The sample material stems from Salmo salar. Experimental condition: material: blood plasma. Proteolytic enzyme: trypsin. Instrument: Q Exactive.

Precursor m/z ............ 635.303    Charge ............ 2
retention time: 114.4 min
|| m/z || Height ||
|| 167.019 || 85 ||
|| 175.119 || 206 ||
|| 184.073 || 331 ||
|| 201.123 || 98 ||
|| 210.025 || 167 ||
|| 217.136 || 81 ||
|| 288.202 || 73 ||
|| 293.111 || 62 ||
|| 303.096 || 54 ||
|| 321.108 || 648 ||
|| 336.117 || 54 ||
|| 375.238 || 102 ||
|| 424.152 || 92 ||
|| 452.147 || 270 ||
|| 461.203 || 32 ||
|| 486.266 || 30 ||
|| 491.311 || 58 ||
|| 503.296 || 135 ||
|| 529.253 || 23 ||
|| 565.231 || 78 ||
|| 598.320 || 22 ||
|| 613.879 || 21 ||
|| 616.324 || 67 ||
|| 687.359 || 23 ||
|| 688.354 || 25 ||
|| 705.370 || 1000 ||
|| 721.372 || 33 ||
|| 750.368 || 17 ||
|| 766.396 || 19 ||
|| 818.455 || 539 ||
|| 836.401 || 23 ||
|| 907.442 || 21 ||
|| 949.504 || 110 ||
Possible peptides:
  (+27.99)-EYMIAMQSLR, fairly confident, 90%
Formula: C54H88N14O17S2
Calculated monoisotopic mass: 1268.5893 Da
Cleavages seen: 7 of 9
Precursor neutral mass: 1268.591 Da
Assigned peaks:
y1 175.119
internal SL 201.123
y2 288.202
a2 293.111
b2-H2O 303.096
b2 321.108
y3 375.238
a3 424.152
b3 452.147
y4-NH3 486.266
y4 503.296
b4 565.231
y5-H2O 616.324
y6-H2O 687.359
y6-NH3 688.354
y6 705.370
y7 818.455
y8 949.504